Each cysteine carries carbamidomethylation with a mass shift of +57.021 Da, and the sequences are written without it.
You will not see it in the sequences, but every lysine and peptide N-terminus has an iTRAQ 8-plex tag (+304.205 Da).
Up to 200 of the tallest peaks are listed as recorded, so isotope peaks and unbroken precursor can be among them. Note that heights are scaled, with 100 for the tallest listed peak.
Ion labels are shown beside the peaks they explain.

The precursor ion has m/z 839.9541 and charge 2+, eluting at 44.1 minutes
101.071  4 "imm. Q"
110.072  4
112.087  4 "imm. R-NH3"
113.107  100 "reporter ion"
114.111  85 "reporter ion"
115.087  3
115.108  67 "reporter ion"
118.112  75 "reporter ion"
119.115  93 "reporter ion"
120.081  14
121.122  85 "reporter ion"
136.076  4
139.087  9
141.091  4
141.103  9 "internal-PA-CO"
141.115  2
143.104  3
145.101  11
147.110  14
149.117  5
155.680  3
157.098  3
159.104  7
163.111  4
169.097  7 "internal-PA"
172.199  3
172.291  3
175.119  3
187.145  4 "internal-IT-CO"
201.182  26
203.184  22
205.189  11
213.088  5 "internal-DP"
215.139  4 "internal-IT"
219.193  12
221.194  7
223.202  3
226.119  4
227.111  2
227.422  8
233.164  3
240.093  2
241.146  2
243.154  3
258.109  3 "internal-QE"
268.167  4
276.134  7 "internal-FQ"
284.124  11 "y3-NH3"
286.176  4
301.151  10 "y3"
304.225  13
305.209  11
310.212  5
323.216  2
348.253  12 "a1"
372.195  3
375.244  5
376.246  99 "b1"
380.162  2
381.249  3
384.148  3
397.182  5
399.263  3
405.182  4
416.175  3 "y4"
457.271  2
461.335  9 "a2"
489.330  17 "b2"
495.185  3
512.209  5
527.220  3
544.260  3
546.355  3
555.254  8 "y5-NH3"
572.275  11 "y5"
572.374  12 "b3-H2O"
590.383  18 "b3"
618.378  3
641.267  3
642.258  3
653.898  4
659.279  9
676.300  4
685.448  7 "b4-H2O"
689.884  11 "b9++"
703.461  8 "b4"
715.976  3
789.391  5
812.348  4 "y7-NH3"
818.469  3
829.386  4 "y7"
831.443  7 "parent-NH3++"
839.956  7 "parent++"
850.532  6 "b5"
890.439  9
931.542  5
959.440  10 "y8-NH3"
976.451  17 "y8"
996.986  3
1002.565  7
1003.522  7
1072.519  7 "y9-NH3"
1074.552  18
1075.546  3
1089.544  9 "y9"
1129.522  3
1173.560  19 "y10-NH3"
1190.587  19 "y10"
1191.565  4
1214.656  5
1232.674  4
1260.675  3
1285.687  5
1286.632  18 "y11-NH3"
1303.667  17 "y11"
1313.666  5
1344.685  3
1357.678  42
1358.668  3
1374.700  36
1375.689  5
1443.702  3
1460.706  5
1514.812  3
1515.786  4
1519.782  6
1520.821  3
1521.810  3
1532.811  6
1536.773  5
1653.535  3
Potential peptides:
- AITIFQERDPAN [99%]
Calculated monoisotopic mass: 1677.8993 Da | Mass error: -3.4 ppm | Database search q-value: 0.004 | Measured neutral mass: 1677.894 Da

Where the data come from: The sample was prepared from Capra hircus. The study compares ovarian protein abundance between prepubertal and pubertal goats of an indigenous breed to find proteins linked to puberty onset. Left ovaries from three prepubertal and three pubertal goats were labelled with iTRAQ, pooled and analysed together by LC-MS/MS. Recorded for this sample: strain: Anhui white goat; material: ovary; itraq mix: prepubertal and pubertal ovaries. Peptides were generated by digestion with trypsin. The instrument was Q Exactive HF.